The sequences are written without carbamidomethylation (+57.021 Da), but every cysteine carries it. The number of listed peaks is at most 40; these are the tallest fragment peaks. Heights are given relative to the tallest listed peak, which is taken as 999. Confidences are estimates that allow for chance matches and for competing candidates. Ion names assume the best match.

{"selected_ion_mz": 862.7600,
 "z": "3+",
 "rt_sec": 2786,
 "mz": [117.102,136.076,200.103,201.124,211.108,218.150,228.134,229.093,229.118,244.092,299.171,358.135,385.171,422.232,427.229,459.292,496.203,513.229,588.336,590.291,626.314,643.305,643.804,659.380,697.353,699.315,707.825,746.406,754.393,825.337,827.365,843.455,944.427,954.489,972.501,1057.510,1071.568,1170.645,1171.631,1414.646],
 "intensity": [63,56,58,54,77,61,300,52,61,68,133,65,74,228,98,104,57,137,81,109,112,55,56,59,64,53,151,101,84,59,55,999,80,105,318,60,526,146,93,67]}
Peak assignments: 218.150 (y2 +AK) | 459.292 (y4 +QI) | 588.336 (y5 +E) | 659.380 (y6 +A) | 746.406 (y7 +S) | 843.455 (y8 +P) | 422.232 (y8^2+) | 972.501 (y9 +E) | 1071.568 (y10 +V) | 1170.645 (y11 +V) | 201.124 (y2-NH3) | 954.489 (y9-H2O) | 200.103 (internal AQ) | 211.108 (internal EV-H2O) | 228.134 (internal IN) | 229.093 (internal NN) | 229.118 (internal EV) | 244.092 (internal NE) | 358.135 (internal NNE) | 385.171 (internal EPSA) | 513.229 (internal PSAEQ) | 626.314 (internal PSAEQI) | 136.076 (imm. Y)
Shortlist:
1) (ac)-QAQYPGVCINNEVVEPSAEQIAK: probable
Chemical formula: C111H176N30O39S
Monoisotopic mass: 2585.2432 Da
Cleavages seen: 9 of 22
Protein's organism: Homo sapiens
Measured neutral mass: 2585.258 Da

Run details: Sample species: Homo sapiens. Fragmentation type: HCD.